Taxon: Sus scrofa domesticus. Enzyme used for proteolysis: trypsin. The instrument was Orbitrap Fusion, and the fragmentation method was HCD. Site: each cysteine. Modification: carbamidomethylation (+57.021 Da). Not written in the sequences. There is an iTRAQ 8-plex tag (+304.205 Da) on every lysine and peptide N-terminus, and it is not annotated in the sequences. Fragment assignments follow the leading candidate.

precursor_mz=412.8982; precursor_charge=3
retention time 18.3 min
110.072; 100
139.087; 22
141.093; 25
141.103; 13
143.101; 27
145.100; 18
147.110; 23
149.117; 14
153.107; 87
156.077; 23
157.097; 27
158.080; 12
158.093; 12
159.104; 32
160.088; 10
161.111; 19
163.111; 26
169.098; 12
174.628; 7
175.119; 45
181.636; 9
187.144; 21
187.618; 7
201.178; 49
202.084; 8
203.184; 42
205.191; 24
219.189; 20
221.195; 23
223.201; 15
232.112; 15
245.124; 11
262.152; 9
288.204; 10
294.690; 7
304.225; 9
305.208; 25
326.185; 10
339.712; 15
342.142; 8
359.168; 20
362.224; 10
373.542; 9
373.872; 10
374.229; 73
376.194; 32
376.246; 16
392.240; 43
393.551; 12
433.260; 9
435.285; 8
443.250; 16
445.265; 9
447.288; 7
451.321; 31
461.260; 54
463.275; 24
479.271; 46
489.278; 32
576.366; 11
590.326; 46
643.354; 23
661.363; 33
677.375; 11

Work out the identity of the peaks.
175.12 -> y1; 262.15 -> y2; 376.19 -> y3; 489.28 -> y4; 590.33 -> y5; 661.36 -> y6; 158.09 -> y1-NH3; 245.12 -> y2-NH3; 359.17 -> y3-NH3; 643.35 -> y6-H2O

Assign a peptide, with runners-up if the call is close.
SSPATLNSR - near certain

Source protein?
Trypsin (P00761), residues 99 to 107; it is shared, with other genes numbering 2.

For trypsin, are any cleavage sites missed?
Zero missed sites.

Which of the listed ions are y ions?
y1, y2, y3, y4, y5 and y6.